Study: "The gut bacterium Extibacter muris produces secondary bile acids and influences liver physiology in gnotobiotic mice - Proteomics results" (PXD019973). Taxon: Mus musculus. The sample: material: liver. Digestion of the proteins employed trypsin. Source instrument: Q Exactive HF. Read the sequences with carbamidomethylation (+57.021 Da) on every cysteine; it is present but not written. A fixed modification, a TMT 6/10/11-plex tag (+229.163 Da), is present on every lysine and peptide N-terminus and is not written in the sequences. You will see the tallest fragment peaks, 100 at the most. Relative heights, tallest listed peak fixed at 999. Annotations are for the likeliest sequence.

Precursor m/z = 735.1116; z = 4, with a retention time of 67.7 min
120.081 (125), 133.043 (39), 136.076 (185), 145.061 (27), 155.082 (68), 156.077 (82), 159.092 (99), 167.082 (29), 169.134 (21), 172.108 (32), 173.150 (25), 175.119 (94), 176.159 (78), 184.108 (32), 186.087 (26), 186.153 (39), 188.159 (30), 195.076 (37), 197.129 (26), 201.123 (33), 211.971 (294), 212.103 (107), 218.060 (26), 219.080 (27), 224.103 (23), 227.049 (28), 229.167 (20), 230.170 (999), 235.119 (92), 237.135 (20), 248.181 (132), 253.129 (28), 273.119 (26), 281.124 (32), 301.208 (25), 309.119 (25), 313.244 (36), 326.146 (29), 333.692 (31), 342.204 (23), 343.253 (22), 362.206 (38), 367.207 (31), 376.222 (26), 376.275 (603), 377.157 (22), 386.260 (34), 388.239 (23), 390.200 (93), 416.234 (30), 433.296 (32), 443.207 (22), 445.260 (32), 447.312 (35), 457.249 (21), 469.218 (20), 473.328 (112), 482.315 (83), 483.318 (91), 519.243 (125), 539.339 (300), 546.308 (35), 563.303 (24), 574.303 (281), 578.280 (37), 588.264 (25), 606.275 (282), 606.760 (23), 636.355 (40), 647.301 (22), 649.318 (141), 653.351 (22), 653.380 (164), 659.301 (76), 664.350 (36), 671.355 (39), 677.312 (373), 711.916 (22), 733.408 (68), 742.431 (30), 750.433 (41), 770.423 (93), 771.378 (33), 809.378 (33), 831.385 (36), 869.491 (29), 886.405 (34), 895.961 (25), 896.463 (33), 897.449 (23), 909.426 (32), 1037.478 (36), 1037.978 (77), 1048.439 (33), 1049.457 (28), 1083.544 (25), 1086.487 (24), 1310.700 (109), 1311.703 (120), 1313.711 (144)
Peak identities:
  376.275 y(1)
  539.339 y(2)
  653.380 y(3)
  750.433 y(4)
  895.961 y(12)++
  390.200 b(1)
  519.243 b(2)
  606.275 b(3)
  677.312 b(4)
  831.385 b(6)
  1048.439 b(8)
  809.378 b(12)++
  1037.478 b(16)++
  636.355 y(3)-NH3
  733.408 y(4)-NH3
  367.207 y(4)-NH3++
  588.264 b(3)-H2O
  659.301 b(4)-H2O
  362.206 a(1)
  578.280 a(3)
  649.318 a(4)
  326.146 NPN internal
  133.043 imm C(cam)
  136.076 imm Y
  159.092 imm W
  230.170 cleaved tag
  896.463 y(12)++ 13C
  1037.978 b(16)++ 13C
Best candidate: CESAPGCGVWQRPMIDNPNYK, 99%
Modifications: only the fixed ones
Molecular formula: C121[13C]8H199N33[15N]2O37S3
Calculated mass: 2936.4137 Da
Precursor error: +1.2 ppm
Share of listed intensity explained: 53%
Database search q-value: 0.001
Residues the ladder does not order: P5-G6, C7-G8, W10-R12, P13-D16